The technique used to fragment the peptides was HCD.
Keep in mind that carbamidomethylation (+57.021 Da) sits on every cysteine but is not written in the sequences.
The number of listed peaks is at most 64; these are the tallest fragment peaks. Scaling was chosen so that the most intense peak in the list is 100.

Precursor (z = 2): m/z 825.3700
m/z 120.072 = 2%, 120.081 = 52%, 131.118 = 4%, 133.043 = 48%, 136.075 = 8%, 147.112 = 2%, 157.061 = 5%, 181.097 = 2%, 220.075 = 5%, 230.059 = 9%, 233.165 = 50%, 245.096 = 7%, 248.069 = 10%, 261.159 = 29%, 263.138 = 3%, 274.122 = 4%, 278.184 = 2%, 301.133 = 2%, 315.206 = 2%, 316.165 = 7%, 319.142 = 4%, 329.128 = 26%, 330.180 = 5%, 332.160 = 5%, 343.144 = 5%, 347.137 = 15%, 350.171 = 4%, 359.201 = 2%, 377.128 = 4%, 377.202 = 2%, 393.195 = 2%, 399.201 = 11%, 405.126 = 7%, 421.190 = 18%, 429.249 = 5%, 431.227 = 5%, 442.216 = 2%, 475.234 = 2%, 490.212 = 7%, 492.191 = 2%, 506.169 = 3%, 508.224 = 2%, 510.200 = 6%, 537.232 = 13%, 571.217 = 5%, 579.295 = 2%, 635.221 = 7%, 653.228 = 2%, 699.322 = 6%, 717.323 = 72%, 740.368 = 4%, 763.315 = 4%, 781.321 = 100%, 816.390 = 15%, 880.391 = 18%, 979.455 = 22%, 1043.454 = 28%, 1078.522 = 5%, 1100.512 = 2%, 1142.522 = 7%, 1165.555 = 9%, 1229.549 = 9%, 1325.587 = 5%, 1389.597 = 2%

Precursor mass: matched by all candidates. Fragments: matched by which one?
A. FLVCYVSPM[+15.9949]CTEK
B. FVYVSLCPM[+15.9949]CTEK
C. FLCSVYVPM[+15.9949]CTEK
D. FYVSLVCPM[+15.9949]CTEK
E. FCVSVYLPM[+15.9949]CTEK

Candidate C. Per candidate, the matched b and y ions number 6 for A, 4 for B, 12 for C, 4 for D and 4 for E.

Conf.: 99%
Ion assignments:
* 120.081 = Imm-F
* 133.043 = Imm-C(cam)
* 136.075 = Imm-Y
* 147.112 = y1
* 220.075 = internal-CS-CO
* 230.059 = internal-CS-H2O
* 233.165 = a2
* 245.096 = internal-PM[+15.9949]
* 248.069 = internal-CS
* 261.159 = b2
* 263.138 = internal-VY
* 274.122 = internal-LC
* 329.128 = internal-CSV-H2O
* 332.160 = internal-SVY-H2O
* 347.137 = internal-CSV
* 350.171 = internal-SVY
* 377.202 = y3
* 393.195 = a3
* 405.126 = internal-PM[+15.9949]C
* 421.190 = b3
* 490.212 = b4-H2O
* 506.169 = internal-PM[+15.9949]CT
* 508.224 = b4
* 510.200 = internal-CSVY
* 537.232 = y4
* 717.323 = y6-CH4SO
* 763.315 = y6-H2O
* 781.321 = y6
* 816.390 = y7-CH4SO
* 880.391 = y7
* 979.455 = y8-CH4SO
* 1043.454 = y8
* 1078.522 = y9-CH4SO
* 1142.522 = y9
* 1165.555 = y10-CH4SO
* 1229.549 = y10
* 1325.587 = y11-CH4SO
* 1389.597 = y11